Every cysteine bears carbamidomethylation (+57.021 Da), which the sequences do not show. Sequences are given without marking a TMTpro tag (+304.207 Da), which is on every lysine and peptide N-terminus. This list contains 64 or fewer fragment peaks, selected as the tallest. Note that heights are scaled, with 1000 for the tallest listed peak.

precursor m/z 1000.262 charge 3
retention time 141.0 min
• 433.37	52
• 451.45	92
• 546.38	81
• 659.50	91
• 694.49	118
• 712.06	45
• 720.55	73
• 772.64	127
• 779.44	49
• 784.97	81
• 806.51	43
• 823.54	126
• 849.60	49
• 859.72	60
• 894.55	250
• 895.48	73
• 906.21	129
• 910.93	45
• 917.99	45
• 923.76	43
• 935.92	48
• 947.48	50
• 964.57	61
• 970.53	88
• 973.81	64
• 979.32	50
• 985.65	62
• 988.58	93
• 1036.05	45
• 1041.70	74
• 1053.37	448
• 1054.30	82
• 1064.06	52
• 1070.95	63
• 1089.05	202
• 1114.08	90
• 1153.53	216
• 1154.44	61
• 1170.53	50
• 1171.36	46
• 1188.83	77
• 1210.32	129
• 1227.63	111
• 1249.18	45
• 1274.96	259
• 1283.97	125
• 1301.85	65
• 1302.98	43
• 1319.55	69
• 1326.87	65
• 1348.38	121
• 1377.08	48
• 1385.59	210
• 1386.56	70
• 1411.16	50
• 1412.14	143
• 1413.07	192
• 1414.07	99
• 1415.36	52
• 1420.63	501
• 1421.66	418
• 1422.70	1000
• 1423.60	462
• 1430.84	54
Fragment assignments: {"451.45": "y1", "546.38": "b3", "659.50": "b4", "694.49": "y3", "720.55": "y7++", "772.64": "b5", "784.97": "y8++", "806.51": "y4-NH3", "823.54": "y4", "849.60": "y9++", "859.72": "b6", "894.55": "y5", "895.48": "y5 isotope", "906.21": "y10++", "970.53": "y11++", "1041.70": "b8-H2O", "1053.37": "b14++", "1089.05": "b15++", "1114.08": "y14++", "1153.53": "b16++", "1188.83": "b9", "1210.32": "b17++", "1227.63": "y16++", "1274.96": "b18++ or y17-H2O++", "1283.97": "y17++", "1301.85": "b10", "1302.98": "b10 isotope", "1319.55": "y18++", "1326.87": "y6", "1430.84": "b11"}
Ranked matches:
1) GALLLSSIELEELKAENEK (prob. 99%)
PTMs: only the fixed ones
Calculated mass: 2997.7420 Da
Source protein: Golgin subfamily B member 1 (GOLGB1, Q14789)
Position in protein: 485-503
Protein's organism: Homo sapiens
Neutral mass: 2997.764 Da
Order not shown by the fragments: S7-I8

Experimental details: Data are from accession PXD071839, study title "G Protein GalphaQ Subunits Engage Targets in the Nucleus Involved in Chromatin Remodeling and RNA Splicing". Derived from Homo sapiens. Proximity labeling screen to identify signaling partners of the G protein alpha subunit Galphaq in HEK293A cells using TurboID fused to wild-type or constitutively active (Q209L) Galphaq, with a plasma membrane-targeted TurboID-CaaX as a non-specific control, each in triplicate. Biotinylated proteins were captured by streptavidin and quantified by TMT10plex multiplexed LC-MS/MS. Digestion was done with trypsin. MS/MS on Orbitrap Fusion, fragmentation by CID. Fragment tolerance: 0.5 m/z.